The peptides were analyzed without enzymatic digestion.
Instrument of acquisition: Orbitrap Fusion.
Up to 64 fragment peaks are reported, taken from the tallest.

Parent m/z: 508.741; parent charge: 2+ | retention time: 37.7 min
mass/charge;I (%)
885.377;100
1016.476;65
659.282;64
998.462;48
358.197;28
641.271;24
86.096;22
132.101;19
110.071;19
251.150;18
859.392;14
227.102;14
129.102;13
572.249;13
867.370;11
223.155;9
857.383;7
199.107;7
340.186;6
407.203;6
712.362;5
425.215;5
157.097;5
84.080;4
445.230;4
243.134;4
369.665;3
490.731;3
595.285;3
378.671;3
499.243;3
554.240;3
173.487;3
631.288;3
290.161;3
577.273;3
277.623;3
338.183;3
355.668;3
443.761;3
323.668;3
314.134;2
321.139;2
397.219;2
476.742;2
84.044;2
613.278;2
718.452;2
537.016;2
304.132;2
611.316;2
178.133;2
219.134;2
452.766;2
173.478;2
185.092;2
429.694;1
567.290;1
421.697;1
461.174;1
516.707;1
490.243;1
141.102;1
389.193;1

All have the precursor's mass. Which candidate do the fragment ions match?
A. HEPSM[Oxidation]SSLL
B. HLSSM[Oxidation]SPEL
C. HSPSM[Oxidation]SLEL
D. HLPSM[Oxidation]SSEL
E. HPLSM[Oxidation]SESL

B fits best. Match counts for b and y ions: 2 for A, 10 for B, 3 for C, 4 for D and 3 for E.

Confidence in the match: 0.99
Peak labels: E-H2O immonium (84.044) | L/I immonium (86.096) | H immonium (110.071) | y1 (132.101) | int SP-CO (157.097) | int SP (185.092) | int PE-CO (199.107) | a2 (223.155) | int PE (227.102) | y2-H2O (243.134) | b2 (251.150) | b5-H2O^2+ (277.623) | int SPE (314.134) | b6-H2O^2+ (321.139) | b3 (338.183) | y3-H2O (340.186) | y3 (358.197) | b7-H2O^2+ (369.665) | b7^2+ (378.671) | a4 (397.219) | b4-H2O (407.203) | b4 (425.215) | y4 (445.230) | p-CH4SO^2+ (476.742) | b5-H2O (554.240) | b5 (572.249) | b6-CH4SO (595.285) | a6 (631.288) | b6-H2O (641.271) | b6 (659.282) | a8 (857.383) | b8-H2O (867.370) | b8 (885.377) | p (1016.476)